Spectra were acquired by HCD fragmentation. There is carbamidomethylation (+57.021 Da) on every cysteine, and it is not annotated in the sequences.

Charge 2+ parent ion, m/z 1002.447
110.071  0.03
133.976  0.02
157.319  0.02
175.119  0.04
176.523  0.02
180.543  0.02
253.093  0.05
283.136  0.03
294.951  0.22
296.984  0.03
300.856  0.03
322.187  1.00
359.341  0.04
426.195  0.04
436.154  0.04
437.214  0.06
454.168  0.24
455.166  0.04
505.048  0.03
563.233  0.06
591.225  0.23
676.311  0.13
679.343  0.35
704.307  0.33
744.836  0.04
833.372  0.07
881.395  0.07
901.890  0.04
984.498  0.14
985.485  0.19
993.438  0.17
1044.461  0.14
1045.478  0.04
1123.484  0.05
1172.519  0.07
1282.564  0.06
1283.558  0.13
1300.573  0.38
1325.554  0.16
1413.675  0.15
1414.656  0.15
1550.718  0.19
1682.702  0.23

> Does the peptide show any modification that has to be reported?
No, none to report.

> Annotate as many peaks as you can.
110.071 -> imm H, 175.119 -> y1, 253.093 -> HD internal, 322.187 -> y2, 436.154 -> b5-H2O, 437.214 -> y3, 454.168 -> b5, 563.233 -> a6, 591.225 -> b6, 676.311 -> a7, 679.343 -> y5, 704.307 -> b7, 833.372 -> y13²⁺, 881.395 -> y7, 993.438 -> prec-H2O²⁺, 1044.461 -> y8, 1123.484 -> b10, 1172.519 -> y9, 1282.564 -> y10-H2O, 1283.558 -> y10-NH3, 1300.573 -> y10, 1325.554 -> b12, 1413.675 -> y11, 1550.718 -> y12, 1682.702 -> b15

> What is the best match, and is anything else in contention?
GGSHDHIQQYSDIEDFR
Certainty: 99%